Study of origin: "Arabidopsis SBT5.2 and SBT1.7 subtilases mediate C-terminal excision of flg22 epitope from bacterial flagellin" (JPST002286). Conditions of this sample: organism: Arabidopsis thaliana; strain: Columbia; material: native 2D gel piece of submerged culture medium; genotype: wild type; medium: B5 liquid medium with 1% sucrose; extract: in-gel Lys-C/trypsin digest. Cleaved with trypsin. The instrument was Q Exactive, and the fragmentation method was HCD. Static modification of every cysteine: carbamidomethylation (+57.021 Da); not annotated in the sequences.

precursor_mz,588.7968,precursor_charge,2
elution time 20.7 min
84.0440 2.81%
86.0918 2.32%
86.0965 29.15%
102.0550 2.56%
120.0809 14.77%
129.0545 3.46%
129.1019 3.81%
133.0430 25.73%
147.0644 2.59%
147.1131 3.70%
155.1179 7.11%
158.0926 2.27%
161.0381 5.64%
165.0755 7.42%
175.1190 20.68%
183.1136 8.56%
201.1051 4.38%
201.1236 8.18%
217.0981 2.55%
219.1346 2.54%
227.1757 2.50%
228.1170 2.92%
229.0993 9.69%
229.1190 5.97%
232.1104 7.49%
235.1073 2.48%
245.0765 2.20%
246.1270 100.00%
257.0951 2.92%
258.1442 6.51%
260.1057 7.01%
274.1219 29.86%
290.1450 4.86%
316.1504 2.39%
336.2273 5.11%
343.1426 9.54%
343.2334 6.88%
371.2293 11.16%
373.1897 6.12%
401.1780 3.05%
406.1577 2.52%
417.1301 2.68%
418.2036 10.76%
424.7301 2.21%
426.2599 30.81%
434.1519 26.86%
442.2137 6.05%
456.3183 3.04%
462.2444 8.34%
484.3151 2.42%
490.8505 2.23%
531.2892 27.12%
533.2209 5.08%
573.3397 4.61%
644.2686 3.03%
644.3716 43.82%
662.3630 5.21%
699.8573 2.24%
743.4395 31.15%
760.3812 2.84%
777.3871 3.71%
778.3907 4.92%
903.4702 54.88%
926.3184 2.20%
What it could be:
- CLCVIIQDR	99%
Elemental formula: C48H85N15O15S2
Calculated mass: 1175.5791 Da
Precursor mass error: -0.0 ppm
Matched intensity: 65%
Bonds covered: 7 of 8
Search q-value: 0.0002
Stretches of unproven order: C1-L2
Interpreted peaks: 175.1190 = y_1 +R | 290.1450 = y_2 +D | 418.2036 = y_3 +Q | 531.2892 = y_4 +I | 644.3716 = y_5 +I | 743.4395 = y_6 +V | 903.4702 = y_7 +C | 274.1219 = b_2 +CL | 434.1519 = b_3 +C | 533.2209 = b_4 +V | 158.0926 = y_1-NH3 | 401.1780 = y_3-NH3 | 133.0430 = a_1 | 246.1270 = a_2 | 406.1577 = a_3 | 227.1757 = int(II) | 232.1104 = int(CV-CO) | 260.1057 = int(CV) | 373.1897 = int(LCV) | 84.0440 = imm(Q-NH3) | 86.0965 = imm(L/I)